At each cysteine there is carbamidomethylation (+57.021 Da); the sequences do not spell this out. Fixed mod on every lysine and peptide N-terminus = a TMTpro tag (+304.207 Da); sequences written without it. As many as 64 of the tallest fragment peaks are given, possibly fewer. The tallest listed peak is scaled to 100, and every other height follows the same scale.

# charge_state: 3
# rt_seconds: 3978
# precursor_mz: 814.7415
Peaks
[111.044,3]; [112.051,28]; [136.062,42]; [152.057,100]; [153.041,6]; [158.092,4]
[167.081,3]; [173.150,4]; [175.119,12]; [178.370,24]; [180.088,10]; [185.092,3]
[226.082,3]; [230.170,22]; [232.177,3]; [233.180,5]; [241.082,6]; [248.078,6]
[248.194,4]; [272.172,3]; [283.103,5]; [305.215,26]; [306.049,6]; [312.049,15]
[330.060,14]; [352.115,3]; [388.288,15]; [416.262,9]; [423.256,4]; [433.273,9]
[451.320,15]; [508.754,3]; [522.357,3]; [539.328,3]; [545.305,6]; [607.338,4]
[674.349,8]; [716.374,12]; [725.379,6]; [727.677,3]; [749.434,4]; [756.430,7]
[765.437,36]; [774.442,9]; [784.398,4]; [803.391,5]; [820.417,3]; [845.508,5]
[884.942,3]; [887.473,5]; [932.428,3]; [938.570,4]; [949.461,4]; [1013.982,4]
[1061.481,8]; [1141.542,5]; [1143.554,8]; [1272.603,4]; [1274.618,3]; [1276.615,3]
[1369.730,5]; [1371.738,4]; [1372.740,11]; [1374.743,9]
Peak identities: 175.119 = y(1) +R, 416.262 = y(4) +AVA, 545.305 = y(5) +E, 674.349 = y(6) +E, 803.391 = y(7) +E, 932.428 = y(8) +E, 1061.481 = y(9) +E, 433.273 = b(1) +Q, 820.417 = b(8)++, 884.942 = b(9)++ +E, 949.461 = b(10)++ +E, 1013.982 = b(11)++ +E, 158.092 = y(1)-NH3, 305.215 = tag ion
Candidate: QEEKEEEEEEEAVAR (prob. 90%)
Modifications: only the fixed ones; Chemical formula: C89[13C]14H166N22[15N]4O41; Calculated mass: 2441.2055 Da; Mass error: -1.2 ppm; Cleavages seen: 8 of 14; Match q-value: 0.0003; Species: Mus musculus; Measured neutral mass: 2441.203 Da; Order not fixed by the main ion series: E2-E6, A12-A14

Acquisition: The sample was prepared from Mus musculus. Experimental condition: material: pancreas tissue; extract: phosphopeptide enrichment (Fe-NTA). Protease used: trypsin. Which instrument and fragmentation? Orbitrap Fusion Lumos and HCD.